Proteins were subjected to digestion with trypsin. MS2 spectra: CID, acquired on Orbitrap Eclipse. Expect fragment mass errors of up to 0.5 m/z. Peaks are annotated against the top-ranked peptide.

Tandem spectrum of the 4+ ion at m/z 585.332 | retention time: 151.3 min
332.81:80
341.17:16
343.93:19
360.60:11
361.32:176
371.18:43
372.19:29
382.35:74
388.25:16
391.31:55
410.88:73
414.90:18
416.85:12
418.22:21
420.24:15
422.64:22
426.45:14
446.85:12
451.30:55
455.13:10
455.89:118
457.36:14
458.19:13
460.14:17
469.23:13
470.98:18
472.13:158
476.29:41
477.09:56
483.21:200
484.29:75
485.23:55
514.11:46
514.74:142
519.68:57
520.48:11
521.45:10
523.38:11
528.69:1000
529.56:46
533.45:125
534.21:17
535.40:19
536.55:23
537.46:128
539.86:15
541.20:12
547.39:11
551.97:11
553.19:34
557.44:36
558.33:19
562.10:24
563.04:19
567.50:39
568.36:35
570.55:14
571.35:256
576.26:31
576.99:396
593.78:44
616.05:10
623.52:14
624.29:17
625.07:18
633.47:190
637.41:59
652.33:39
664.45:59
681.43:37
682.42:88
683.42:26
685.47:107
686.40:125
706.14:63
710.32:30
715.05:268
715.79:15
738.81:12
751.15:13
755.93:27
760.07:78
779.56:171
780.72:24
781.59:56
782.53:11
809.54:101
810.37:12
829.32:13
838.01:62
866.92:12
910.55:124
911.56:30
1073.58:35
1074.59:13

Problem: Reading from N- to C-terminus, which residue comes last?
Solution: K (lysine).

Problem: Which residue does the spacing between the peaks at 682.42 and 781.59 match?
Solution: The residue matching the gap of 99.17 is valine (V), residue mass 99.07.

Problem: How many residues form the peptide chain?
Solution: The peptide is 15 residues long.

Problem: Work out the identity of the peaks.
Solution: 576.99 -> y8 2+; 715.05 -> y10 2+; 633.47 -> y9 2+; 361.32 -> y4 2+; 779.56 -> y11 2+; 537.46 -> b6 2+; 533.45 -> y7 2+; 910.55 -> b5; 455.89 -> b5 2+; 685.47 -> b9-H2O 2+; 809.54 -> b11 2+; 682.42 -> b3; 332.81 -> y3 2+; 760.07 -> b10 2+; 838.01 -> b12 2+; 637.41 -> b8 2+; 781.59 -> b4; 451.30 -> y1; 1073.58 -> b6; 911.56 -> b5 isotope; 683.42 -> b3 isotope; 418.22 -> b1; 1074.59 -> b6 isotope; 782.53 -> b4 isotope

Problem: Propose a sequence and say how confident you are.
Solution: {"[+304.2071]-LYTVEYLSNMVGGRK[+304.2071]": 0.99}

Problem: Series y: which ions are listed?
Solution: y1, y3, y4, y7, y8, y9, y10 and y11.

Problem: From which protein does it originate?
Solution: Bleomycin hydrolase (BLMH, Q13867), residues 283 to 297.

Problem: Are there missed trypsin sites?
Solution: Yes: after R14 (1 in all).

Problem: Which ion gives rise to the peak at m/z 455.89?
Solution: m/z 455.89 is labelled b5 2+, which refers to the first 5 residues (LYTVE), charge 2+.